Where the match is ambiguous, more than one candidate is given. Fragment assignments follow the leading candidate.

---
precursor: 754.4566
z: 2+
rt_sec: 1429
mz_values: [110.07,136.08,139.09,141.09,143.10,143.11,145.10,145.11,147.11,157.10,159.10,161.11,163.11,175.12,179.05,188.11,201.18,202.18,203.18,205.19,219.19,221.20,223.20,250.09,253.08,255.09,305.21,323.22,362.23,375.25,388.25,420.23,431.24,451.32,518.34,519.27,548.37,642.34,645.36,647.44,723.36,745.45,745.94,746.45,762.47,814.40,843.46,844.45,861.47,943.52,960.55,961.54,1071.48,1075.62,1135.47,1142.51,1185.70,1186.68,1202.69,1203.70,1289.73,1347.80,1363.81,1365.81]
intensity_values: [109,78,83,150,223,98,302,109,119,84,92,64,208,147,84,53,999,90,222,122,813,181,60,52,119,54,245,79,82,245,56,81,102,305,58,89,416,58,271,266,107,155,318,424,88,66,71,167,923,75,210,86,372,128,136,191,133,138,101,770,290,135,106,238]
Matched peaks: {"362.23": "b1", "431.24": "b5++", "451.32": "y1", "518.34": "b2", "548.37": "y2", "647.44": "y3", "745.45": "p-H2O++", "745.94": "p-NH3++", "746.45": "b4", "762.47": "y4", "843.46": "b5-H2O", "844.45": "b5-NH3", "861.47": "b5", "943.52": "b6-NH3", "960.55": "b6"}
Peptide call: (+304.21)-GRLDDVPK(+304.21)
How sure: very strong
Chemical formula: C52[13C]14H114N18[15N]2O19 | Error: +0.5 ppm | Explained intensity: 29% | Bond coverage: 6 of 7 | Species: Penaeus vannamei | Residues the ladder does not order: L3-D4

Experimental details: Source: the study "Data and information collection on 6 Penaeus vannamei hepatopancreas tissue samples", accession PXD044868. Sample organism: Penaeus vannamei. Recorded for this sample: material: hepatopancreas; treatment: white spot syndrome virus infection; time: 12 h post infection. The proteins had been digested by trypsin. Run on Q Exactive HF.